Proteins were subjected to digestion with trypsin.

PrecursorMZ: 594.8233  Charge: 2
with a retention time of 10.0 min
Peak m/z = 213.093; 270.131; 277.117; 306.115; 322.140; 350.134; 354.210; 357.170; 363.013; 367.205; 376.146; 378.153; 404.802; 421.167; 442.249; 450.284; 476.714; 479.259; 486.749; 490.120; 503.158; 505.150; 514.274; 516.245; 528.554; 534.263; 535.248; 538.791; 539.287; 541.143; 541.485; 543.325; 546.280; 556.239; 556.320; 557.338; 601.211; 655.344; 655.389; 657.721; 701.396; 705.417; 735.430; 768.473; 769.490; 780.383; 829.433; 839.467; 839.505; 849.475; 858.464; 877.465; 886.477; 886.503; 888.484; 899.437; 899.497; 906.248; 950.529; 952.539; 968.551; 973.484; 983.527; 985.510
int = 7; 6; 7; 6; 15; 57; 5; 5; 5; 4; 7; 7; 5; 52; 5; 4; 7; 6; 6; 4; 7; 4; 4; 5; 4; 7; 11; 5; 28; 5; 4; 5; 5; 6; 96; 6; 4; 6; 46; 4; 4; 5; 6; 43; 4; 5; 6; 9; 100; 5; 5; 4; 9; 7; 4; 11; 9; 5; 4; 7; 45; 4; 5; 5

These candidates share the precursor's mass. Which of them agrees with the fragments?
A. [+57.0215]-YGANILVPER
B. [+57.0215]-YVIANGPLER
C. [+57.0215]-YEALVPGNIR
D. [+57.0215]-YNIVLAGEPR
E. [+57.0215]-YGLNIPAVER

(C)
A count of matched b and y ions gives 1 for A, 1 for B, 7 for C, 1 for D and 1 for E.

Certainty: 85%
Peak identities: a2 at 322.14; b2 at 350.13; b3 at 421.17; b4-H2O at 516.25; y5-NH3 at 539.29; y5 at 556.32; y6 at 655.39; y7 at 768.47; y8 at 839.51; y9 at 968.55